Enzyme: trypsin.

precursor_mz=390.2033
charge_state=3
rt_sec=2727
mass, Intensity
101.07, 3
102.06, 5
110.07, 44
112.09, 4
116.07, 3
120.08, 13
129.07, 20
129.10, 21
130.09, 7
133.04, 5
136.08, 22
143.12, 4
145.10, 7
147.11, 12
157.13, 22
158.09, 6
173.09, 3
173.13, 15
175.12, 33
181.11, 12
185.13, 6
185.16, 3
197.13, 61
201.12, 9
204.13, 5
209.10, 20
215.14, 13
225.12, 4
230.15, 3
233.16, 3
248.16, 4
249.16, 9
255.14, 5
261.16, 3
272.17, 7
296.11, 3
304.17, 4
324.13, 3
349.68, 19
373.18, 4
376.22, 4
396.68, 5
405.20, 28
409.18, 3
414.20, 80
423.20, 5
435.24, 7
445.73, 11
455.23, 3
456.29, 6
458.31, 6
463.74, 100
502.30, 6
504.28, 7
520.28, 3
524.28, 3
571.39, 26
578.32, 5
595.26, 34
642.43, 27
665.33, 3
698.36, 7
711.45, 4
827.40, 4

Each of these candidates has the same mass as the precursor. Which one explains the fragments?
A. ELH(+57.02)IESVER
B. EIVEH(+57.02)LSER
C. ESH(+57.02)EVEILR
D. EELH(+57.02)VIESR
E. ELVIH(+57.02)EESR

Candidate B.

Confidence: strong
Ions assigned: a1 102.06, Imm-H 110.07, Imm-R-NH3 112.09, y1-NH3 158.09, internal LS-CO 173.13, y1 175.12, internal LS 201.12, a2 215.14, b2-H2O 225.12, internal EH(+57.02) 324.13, y5^2 349.68, y3-H2O 373.18, y6-H2O^2 405.20, y6^2 414.20, internal VEH(+57.02) 423.20, y7^2 463.74, y4 504.28, y8^2 520.28, y5 698.36, y6 827.40